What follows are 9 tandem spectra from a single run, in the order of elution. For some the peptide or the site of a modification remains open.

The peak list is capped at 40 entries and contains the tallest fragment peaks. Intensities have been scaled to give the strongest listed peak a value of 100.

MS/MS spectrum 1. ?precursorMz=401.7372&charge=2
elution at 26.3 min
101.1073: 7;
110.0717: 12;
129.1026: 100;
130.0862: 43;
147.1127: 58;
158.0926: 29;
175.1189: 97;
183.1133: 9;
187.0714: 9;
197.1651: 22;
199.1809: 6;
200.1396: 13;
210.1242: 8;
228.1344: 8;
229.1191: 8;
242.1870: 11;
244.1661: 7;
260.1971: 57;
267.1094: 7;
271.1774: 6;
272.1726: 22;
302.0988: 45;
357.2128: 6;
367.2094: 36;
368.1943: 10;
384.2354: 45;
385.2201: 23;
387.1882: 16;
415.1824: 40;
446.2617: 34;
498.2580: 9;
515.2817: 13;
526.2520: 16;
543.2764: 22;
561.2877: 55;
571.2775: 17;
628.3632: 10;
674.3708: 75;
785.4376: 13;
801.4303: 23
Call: KADLDIK
Estimated probability: 50%
Also possible: LKDDALK, probability 20%; other, probability 30%
The evidence is split between these peptides.
Ions assigned, assuming the first:
mz,ion
129.1026,y1-H2O+
674.3708,y6+
147.1127,y1+
260.1971,y2+
130.0862,y1-NH3+
415.1824,int(ADLD)
543.2764,b5+
526.2520,b5-NH3+
200.1396,b2+
515.2817,a5+
242.1870,y2-H2O+
183.1133,b2-NH3+
101.1073,a1+
357.2128,y3-H2O+

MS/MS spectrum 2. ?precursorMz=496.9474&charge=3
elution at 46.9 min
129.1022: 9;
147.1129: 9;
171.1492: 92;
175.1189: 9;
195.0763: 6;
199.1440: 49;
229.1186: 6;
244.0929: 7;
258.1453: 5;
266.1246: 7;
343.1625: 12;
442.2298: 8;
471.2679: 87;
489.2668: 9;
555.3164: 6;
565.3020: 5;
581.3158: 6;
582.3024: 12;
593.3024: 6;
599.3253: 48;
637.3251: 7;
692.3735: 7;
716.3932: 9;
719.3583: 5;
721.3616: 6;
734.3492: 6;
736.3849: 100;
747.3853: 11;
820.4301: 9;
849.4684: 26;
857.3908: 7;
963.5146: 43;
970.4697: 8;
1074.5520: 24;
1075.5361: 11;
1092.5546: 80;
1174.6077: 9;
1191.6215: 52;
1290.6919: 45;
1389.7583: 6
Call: VVVVENLHQPAQR
Estimated probability: 99%
Intensity explained: 84% | Cleavages seen: 10 of 12
Ions assigned:
mz,ion
736.3849,y6+
171.1492,a2+
471.2679,y4+
1092.5546,y9+
1191.6215,y10+
199.1440,b2+
599.3253,y5+
1290.6919,y11+
963.5146,y8+
849.4684,y7+
1074.5520,y9-H2O+
582.3024,y5-NH3+
343.1625,int(VEN)
1075.5361,y9-NH3+
175.1189,y1+
442.2298,int(VVEN)
244.0929,int(EN)
266.1246,int(HQ)
229.1186,int(VE)
1389.7583,y12+
719.3583,y6-NH3+

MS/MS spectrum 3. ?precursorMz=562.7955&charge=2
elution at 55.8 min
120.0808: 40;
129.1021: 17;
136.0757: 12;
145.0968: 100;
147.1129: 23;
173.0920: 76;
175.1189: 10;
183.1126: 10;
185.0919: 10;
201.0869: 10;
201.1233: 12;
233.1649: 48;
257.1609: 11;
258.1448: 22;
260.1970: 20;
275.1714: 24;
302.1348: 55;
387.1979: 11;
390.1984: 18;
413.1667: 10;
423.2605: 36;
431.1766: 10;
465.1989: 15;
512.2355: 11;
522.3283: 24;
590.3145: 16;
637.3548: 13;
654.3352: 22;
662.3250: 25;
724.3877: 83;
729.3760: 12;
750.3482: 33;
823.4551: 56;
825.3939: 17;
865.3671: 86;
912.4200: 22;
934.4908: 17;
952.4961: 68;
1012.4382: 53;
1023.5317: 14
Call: TAEVSDVYLK
Estimated probability: 99%
Intensity explained: 55% | Cleavages seen: 9 of 9
Ions assigned:
mz,ion
145.0968,a2+
724.3877,y6+
173.0920,b2+
952.4961,y8+
823.4551,y7+
302.1348,b3+
423.2605,y3+
522.3283,y4+
147.1129,y1+
260.1970,y2+
129.1021,y1-H2O+
934.4908,y8-H2O+
465.1989,int(SDVY)
1023.5317,y9+
637.3548,y5+
136.0757,Y immonium
201.0869,int(AE)
431.1766,int(EVSD)
Further peaks fit a co-eluting peptide: IFDC(+57.02)SLDQK, charge 2, m/z 563.27; its peaks: y2+ 275.1714, y3+ 390.1984, y5+ 590.3145, y6+ 750.3482, y7+ 865.3671, y8+ 1012.4382

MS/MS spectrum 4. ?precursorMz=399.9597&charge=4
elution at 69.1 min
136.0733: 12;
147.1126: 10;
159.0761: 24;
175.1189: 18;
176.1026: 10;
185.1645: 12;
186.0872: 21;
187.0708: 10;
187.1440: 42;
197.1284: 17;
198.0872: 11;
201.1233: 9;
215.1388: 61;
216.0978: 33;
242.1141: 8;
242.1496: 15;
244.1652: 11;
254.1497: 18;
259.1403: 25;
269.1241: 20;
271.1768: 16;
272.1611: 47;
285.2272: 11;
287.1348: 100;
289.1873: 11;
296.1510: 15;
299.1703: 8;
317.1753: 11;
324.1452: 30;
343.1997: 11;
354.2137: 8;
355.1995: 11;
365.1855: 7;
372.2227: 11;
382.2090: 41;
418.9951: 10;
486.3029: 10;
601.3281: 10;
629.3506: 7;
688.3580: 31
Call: HWPFEVISDGGKPK
Estimated probability: 90%
Intensity explained: 15% | Cleavages seen: 6 of 13
Ions assigned:
mz,ion
688.3580,y7+
324.1452,b2+
296.1510,a2+
244.1652,y2+
486.3029,y5+
601.3281,y6+
147.1126,y1+

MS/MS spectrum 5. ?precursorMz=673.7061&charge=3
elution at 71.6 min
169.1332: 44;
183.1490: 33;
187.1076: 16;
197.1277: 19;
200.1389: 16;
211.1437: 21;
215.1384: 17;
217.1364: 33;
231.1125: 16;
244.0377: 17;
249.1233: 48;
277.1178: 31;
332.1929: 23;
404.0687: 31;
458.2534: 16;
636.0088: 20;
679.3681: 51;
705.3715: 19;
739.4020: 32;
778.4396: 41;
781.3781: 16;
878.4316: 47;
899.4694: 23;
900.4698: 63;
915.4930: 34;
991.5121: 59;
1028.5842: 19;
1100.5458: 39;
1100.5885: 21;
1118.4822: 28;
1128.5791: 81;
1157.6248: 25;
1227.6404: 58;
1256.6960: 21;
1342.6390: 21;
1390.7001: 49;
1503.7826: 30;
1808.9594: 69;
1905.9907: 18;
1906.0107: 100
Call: IPPVNNQVELHVYLQQK
Estimated probability: 99%
Intensity explained: 39% | Cleavages seen: 9 of 16
Ions assigned:
mz,ion
1906.0107,y16+
1808.9594,y15+
991.5121,b9+
679.3681,y5+
778.4396,y6+
915.4930,y7+
183.1490,a2+
1503.7826,b13+
1157.6248,y9+
211.1437,b2+
1256.6960,y10+
636.0088,y16+++
1028.5842,y8+
458.2534,y7++

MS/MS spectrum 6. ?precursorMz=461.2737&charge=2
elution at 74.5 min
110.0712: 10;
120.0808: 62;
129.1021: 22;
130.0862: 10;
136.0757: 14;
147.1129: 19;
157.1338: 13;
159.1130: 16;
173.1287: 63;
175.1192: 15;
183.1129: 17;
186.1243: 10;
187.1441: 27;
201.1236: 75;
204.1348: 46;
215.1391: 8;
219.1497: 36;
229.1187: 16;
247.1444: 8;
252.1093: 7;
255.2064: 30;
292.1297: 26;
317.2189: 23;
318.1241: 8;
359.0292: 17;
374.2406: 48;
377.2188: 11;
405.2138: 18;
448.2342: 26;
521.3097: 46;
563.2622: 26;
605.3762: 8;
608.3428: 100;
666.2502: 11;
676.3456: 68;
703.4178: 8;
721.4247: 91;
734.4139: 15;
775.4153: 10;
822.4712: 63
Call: VTLSFGLGK
Estimated probability: 99%
Intensity explained: 68% | Cleavages seen: 8 of 8
Ions assigned:
mz,ion
608.3428,y6+
721.4247,y7+
201.1236,b2+
173.1287,a2+
822.4712,y8+
120.0808,F immonium
374.2406,y4+
204.1348,y2+
521.3097,y5+
187.1441,int(TL-CO)
292.1297,int(SFG)
317.2189,y3+
129.1021,y1-H2O+
147.1129,y1+
405.2138,int(LSFG)
183.1129,b2-H2O+
186.1243,y2-H2O+
130.0862,y1-NH3+
703.4178,y7-H2O+
215.1391,int(TL)

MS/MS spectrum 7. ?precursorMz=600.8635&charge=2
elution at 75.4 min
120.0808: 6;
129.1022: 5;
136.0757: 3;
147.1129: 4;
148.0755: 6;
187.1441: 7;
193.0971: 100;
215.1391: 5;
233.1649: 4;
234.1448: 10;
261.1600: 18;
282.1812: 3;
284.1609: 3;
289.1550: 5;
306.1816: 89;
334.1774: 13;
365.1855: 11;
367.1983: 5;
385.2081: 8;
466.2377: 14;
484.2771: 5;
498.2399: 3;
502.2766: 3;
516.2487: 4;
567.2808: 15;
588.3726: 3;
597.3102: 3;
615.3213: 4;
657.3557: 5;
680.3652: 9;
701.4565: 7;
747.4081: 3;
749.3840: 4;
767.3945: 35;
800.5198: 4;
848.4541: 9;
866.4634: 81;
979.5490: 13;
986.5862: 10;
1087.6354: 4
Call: LTGEVLQIVTK
Estimated probability: 90%
Intensity explained: 9% | Cleavages seen: 6 of 10
Ions assigned:
mz,ion
986.5862,y9+
187.1441,a2+
701.4565,y6+
215.1391,b2+
129.1022,y1-H2O+
800.5198,y7+
1087.6354,y10+
147.1129,y1+
588.3726,y5+

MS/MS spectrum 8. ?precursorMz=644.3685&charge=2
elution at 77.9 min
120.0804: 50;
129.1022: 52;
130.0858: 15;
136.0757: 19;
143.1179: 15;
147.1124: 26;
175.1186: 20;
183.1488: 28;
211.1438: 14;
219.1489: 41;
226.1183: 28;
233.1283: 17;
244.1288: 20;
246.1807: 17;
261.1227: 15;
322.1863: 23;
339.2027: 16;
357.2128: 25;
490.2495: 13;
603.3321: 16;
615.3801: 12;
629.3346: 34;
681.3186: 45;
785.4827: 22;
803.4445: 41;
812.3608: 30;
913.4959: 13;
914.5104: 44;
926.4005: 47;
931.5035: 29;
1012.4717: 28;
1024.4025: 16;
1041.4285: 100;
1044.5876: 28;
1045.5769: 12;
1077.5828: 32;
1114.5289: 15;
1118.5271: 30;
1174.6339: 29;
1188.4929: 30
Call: IPYEGIAVNLAK
Estimated probability: 90%
Intensity explained: 26% | Cleavages seen: 6 of 11
Ions assigned:
mz,ion
129.1022,y1-H2O+
914.5104,y9+
1077.5828,y10+
1174.6339,y11+
183.1488,a2+
147.1124,y1+
785.4827,y8+
136.0757,Y immonium
130.0858,y1-NH3+
211.1438,b2+
615.3801,y6+
Further peaks fit a co-eluting peptide: VFDNMTEEFR, charge 2, m/z 644.29; its peaks: y1+ 175.1186, y2+ 322.1863, y5+ 681.3186, y6+ 812.3608, y7+ 926.4005, y8+ 1041.4285, y9+ 1188.4929

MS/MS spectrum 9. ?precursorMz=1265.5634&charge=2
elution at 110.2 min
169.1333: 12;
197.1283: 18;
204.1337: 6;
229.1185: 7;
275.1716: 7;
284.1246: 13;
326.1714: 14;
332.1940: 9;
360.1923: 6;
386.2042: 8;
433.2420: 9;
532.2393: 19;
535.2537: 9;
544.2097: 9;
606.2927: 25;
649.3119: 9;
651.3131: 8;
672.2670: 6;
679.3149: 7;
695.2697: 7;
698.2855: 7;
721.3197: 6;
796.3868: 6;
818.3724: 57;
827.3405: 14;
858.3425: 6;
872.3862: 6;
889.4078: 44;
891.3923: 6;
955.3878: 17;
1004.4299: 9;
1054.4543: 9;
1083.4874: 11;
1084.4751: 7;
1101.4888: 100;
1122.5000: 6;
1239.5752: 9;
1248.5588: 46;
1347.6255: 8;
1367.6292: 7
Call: DLPVYGDFM(+15.99)EVFPDAPDAMEQK
Estimated probability: 99%
Intensity explained: 76% | Cleavages seen: 13 of 21
Ions assigned:
mz,ion
1101.4888,y10+
818.3724,y7+
1248.5588,y11+
889.4078,y8+
606.2927,y5+
532.2393,int(PVYGD)
197.1283,int(PV)
326.1714,b3+
284.1246,int(PDA)
169.1333,int(PV-CO)
1083.4874,y10-H2O+
1054.4543,b9+
544.2097,int(PDAME)
1004.4299,y9+
535.2537,y4+
386.2042,y3-H2O+
1347.6255,y12+
275.1716,y2+
229.1185,b2+
672.2670,int(PDAMEQ)
360.1923,int(PVY)
872.3862,y8-NH3+
721.3197,y6+

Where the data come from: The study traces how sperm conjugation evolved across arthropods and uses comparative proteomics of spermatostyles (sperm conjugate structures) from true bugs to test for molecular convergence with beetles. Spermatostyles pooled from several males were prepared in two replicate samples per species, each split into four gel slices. Recorded for this sample: organism: Cuerna striata; material: spermatostyles (pooled from several males); extract: SDS-PAGE gel slice, in-gel tryptic digest; fraction: gel slice 3. The protease here was trypsin. What were the spectra measured on? Orbitrap Fusion Lumos.